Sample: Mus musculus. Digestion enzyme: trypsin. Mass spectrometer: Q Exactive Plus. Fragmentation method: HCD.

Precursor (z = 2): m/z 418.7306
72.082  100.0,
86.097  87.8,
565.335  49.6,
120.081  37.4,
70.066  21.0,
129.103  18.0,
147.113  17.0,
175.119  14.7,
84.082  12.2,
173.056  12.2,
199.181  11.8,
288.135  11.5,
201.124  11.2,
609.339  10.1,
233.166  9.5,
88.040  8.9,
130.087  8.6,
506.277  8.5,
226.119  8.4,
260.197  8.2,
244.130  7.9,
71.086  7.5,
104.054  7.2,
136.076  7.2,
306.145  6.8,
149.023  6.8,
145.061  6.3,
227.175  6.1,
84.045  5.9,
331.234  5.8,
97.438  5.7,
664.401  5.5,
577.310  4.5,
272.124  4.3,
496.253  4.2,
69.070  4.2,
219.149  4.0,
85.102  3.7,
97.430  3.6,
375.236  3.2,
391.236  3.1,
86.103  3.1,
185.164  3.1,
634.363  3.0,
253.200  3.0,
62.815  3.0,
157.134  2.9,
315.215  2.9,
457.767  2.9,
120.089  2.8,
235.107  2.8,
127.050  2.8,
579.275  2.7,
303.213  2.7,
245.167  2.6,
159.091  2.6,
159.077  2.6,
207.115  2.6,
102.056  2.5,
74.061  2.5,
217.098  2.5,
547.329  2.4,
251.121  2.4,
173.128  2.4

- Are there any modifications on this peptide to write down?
  Nope.

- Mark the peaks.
  m/z 147.11: y1
m/z 260.20: y2
m/z 331.23: y3
m/z 565.34: y5
m/z 664.40: y6
m/z 173.06: b2
m/z 272.12: b3
m/z 129.10: y1-H2O
m/z 130.09: y1-NH3
m/z 201.12: y4-NH3++
m/z 547.33: y5-H2O
m/z 88.04: a1
m/z 145.06: a2
m/z 244.13: a3
m/z 159.08: int. SA
m/z 207.12: int. FS-CO
m/z 217.10: int. FS-H2O
m/z 235.11: int. FS
m/z 288.14: int. FSA-H2O
m/z 306.15: int. FSA
m/z 72.08: immonium V
m/z 84.08: immonium K-NH3
m/z 86.10: immonium L/I
m/z 120.08: immonium F

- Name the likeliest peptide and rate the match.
  DGVFSALK
P(correct): 0.99

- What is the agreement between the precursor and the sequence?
  The deviation from the calculated m/z of 418.7293 is +3.2 ppm.